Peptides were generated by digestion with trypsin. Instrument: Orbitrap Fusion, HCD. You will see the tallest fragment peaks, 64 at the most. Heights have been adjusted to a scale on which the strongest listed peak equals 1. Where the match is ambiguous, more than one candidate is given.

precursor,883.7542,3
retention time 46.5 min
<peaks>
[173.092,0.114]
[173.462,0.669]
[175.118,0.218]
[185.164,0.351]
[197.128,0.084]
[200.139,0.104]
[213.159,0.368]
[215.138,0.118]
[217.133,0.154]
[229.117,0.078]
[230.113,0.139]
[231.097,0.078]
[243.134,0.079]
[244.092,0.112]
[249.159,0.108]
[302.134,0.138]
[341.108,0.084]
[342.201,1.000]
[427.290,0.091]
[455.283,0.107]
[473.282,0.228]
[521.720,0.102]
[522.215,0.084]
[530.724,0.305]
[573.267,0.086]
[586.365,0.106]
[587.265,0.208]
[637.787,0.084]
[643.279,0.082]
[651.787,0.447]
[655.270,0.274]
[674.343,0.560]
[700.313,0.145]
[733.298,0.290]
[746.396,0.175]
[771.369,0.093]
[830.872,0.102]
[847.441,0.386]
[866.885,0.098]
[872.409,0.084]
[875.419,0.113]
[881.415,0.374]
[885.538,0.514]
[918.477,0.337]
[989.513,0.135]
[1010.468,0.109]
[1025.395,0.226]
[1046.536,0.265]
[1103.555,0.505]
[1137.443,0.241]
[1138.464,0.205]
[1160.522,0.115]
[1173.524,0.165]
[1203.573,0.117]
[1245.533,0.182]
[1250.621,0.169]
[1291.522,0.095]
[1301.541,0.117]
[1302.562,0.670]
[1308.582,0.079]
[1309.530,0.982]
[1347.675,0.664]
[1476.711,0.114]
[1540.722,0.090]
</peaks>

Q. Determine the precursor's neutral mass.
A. Subtract 1.00728 from the m/z and multiply the result by 3: 2648.241 Da.

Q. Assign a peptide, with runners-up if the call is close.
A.
1) NETHNHPTEIEPFGGAATC[Carbamidomethyl]LGGAIR 85%
2) NETHNHPTEIEPFGGAATC[Carbamidomethyl]IGGAIR 10%
I/L variants: identical fragment masses.

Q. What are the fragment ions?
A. 1302.562 -> b(11), 1347.675 -> y(14), 674.343 -> y(14)^2, 1103.555 -> y(12), 651.787 -> b(11)^2, 847.441 -> y(8), 918.477 -> y(9), 530.724 -> b(9)^2, 733.298 -> b(6), 1046.536 -> y(11), 473.282 -> y(5), 175.118 -> y(1), 587.265 -> b(10)^2, 746.396 -> y(7), 1250.621 -> y(13), 1173.524 -> b(10), 700.313 -> b(12)^2, 989.513 -> y(10), 215.138 -> int EI-CO, 1203.573 -> y(23)^2, 1476.711 -> y(15), 173.092 -> int AT, 244.092 -> b(2), 586.365 -> y(6), 521.720 -> b(9)-H2O^2, 830.872 -> b(15)^2, 522.215 -> b(9)-NH3^2, 643.279 -> b(11)-NH3^2, 243.134 -> int EI, 231.097 -> int ET

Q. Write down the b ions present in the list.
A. b2, b6, b9, b10, b11, b12 and b15.

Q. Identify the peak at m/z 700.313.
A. It is b(12)^2 at m/z 700.313: the first 12 residues (NETHNHPTEIEP), charge 2+.

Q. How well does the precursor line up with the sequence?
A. Theory gives m/z 883.7540; the error is then +0.2 ppm.